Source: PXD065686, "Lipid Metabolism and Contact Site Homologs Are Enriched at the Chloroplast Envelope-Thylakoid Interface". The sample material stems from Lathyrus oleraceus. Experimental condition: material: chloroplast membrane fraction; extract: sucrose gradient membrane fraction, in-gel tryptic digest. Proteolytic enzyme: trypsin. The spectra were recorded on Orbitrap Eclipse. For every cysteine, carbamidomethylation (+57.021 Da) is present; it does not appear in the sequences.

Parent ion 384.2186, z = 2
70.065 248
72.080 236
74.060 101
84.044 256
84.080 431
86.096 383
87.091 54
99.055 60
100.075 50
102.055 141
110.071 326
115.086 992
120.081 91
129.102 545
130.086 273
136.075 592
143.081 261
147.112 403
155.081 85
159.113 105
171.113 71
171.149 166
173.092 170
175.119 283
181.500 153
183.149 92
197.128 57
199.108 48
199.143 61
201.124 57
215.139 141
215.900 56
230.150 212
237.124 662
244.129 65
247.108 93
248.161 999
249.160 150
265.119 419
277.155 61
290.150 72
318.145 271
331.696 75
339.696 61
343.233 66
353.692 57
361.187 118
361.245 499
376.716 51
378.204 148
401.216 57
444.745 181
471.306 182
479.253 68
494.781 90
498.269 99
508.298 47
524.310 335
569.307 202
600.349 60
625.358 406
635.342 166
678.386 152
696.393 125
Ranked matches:
- AATYITK: 99%
PTMs: none; Formula: C35H58N8O11; Precursor mass error: +0.2 ppm; From protein: Membrane protein YjcL (KIW84_012683, A0A9D5GX39); Organism: Pisum sativum; Measured neutral mass: 766.423 Da; Order taken from the database: none
Assigned peaks: 147.112 = y1, 248.161 = y2, 361.245 = y3, 524.310 = y4, 625.358 = y5, 696.393 = y6, 143.081 = b2, 244.129 = b3, 129.102 = y1-18, 130.086 = y1-17, 230.150 = y2-18, 343.233 = y3-18, 678.386 = y6-18, 339.696 = y6-18^2, 115.086 = a2, 155.081 = int(AT-18), 173.092 = int(AT), 197.128 = int(IT-18), 215.139 = int(IT), 237.124 = int(TY-28), 247.108 = int(TY-18), 249.160 = int(YI-28), 265.119 = int(TY), 277.155 = int(YI), 378.204 = int(TYI), 479.253 = int(TYIT), 74.060 = imm(T), 84.080 = imm(K-17), 86.096 = imm(L/I), 136.075 = imm(Y)